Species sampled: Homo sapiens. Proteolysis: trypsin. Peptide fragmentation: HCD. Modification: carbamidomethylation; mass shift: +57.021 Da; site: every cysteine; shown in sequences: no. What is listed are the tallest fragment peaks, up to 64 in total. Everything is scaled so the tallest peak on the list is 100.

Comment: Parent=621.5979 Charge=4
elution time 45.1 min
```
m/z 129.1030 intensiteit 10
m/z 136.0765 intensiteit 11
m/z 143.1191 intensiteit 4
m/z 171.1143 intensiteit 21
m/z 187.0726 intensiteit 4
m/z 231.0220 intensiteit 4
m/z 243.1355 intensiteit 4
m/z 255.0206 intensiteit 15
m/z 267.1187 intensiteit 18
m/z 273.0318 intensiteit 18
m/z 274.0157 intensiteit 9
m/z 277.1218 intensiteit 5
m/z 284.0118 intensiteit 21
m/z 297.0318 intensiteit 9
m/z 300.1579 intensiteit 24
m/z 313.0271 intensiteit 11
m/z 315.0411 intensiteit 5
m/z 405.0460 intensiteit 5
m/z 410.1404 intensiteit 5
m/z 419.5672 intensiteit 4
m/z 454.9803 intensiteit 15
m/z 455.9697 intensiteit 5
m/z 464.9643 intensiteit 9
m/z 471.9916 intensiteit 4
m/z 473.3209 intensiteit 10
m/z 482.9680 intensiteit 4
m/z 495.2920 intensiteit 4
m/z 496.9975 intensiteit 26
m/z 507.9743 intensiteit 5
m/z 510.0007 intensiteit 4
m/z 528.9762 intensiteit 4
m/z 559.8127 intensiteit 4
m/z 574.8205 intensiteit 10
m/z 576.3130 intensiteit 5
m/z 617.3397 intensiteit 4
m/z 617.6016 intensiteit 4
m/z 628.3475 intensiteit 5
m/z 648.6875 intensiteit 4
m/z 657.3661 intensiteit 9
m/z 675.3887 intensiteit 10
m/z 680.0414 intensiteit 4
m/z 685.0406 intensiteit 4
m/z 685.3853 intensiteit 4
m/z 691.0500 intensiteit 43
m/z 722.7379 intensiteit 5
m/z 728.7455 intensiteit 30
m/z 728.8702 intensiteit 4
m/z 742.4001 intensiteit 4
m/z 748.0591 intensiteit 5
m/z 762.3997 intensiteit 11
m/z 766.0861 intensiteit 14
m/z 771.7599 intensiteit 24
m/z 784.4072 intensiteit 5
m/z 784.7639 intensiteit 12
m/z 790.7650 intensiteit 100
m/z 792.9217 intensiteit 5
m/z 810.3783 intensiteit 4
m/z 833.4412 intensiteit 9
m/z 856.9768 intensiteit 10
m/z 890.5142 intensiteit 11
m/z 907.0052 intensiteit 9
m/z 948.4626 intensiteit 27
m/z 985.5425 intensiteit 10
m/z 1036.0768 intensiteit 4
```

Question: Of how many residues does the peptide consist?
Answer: It contains 23 residues.

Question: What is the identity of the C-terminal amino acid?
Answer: Lysine, i.e. K.

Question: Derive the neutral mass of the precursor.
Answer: 2482.362 Da, found by subtracting 1.00728 from the m/z and multiplying the difference by 4.

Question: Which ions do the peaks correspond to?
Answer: {"473.32": "y4", "675.39": "y6 +SD", "890.51": "y8 +SK", "495.29": "y9++ +V", "559.81": "y10++ +E", "628.35": "y11++ +H", "792.92": "y14++ +ESL", "856.98": "y15++ +K", "985.54": "y18++ +GTV", "657.37": "y18+++", "1036.08": "y19++ +T", "691.05": "y19+++", "728.75": "y20+++ +L", "771.76": "y21+++ +E", "790.77": "y22+++ +G", "171.11": "b2 +LG", "300.16": "b3 +E", "129.10": "y1-H2O", "784.41": "y14-NH3++", "143.12": "a2", "617.34": "precursor-NH3++++", "187.07": "int. GE", "243.14": "int. EL"}

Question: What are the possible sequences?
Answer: LGELTGTVKESLHEVSKSDLGRK (confidence 99%)